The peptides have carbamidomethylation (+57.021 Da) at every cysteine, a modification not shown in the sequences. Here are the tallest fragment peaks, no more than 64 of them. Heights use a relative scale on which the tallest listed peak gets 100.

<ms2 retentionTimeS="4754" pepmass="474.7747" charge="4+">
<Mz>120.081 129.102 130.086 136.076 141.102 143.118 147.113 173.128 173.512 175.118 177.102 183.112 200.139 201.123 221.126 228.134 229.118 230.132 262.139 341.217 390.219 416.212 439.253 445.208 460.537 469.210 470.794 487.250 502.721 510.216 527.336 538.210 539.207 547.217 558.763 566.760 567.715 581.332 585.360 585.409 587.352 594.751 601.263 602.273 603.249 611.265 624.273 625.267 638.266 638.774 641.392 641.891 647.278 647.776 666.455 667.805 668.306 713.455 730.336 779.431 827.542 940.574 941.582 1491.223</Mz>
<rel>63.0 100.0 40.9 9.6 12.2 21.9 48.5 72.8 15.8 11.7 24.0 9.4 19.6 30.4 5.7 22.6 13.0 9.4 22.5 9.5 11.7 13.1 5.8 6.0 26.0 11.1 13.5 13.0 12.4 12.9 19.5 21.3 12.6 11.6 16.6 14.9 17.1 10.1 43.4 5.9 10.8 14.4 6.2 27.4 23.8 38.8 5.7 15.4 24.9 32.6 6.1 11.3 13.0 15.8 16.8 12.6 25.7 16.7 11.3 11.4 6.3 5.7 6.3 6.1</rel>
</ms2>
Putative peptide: AKESAQDILNLKPLIDK, 99%
Molecular formula: C84H146N22O27 | Error: -1.6 ppm | Measured neutral mass: 1895.070 Da | Stretches of unproven order: A1-K2, E3-S4, N10-L11, P13-I15
What each peak is: [(129.102, "y1-H2O"), (130.086, "y1-NH3"), (147.113, "y1"), (183.112, "b2-NH3"), (200.139, "b2"), (262.139, "y2"), (341.217, "ILN internal"), (416.212, "b4"), (439.253, "PLID internal"), (470.794, "y8^2"), (487.250, "b5"), (527.336, "y9^2"), (585.360, "y5"), (641.392, "y11^2"), (713.455, "y6"), (730.336, "b7"), (940.574, "y8"), (941.582, "y8+i")]

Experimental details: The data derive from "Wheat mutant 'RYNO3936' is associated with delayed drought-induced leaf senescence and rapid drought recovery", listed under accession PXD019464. Species: Triticum aestivum. Wheat mutant RYNO3936 and its wild-type parent Tugela DN were subjected to water deficit stress and re-watering. Leaf proteomes were compared over time (day 0, 7, 14, 21) by iTRAQ LC-MS. Sample conditions: material: leaf. Enzyme: trypsin. Spectrometer: Orbitrap Fusion.